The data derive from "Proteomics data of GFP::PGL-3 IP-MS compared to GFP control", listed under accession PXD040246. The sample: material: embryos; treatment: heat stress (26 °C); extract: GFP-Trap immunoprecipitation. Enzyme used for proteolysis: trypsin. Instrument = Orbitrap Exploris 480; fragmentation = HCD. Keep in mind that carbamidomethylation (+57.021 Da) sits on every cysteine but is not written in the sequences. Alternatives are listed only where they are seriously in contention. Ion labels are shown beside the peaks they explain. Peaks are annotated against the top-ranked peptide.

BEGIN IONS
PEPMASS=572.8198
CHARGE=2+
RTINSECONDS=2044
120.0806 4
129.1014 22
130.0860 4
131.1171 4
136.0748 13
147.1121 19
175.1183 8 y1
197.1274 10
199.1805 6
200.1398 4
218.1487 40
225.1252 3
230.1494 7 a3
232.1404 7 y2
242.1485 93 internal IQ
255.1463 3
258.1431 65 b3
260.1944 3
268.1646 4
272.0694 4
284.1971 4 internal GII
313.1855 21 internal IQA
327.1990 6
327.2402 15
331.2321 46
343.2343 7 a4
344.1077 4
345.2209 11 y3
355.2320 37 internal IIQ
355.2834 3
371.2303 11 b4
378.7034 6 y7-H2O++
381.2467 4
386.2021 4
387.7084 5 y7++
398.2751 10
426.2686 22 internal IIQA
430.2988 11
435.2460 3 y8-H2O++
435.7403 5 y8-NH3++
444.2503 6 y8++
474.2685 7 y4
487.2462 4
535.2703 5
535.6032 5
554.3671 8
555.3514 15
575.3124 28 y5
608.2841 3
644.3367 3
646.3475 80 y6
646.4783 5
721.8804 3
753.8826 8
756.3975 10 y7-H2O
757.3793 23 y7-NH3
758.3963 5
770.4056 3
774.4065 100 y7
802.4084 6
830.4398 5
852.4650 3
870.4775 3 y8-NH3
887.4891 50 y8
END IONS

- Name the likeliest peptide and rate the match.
  SGIIQATELGR - very high, 99%

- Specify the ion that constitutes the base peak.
  Peak at m/z 774.4065, assigned y7: the last 7 residues (QATELGR), charge 1+.